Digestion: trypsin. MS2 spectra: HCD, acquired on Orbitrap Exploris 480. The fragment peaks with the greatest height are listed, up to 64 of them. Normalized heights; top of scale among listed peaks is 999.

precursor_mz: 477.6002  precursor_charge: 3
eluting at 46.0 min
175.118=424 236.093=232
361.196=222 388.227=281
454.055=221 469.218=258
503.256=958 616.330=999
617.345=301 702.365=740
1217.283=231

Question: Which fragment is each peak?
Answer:
175.118 y1
361.196 b3
388.227 y3
503.256 y4
616.330 y5
702.365 b6

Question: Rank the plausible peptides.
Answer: RGFLNNLIDNVR (prob. 99%)

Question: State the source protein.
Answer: Probable mitochondrial import inner membrane translocase subunit tin-44 (tin-44, O02161), residues 36 to 47.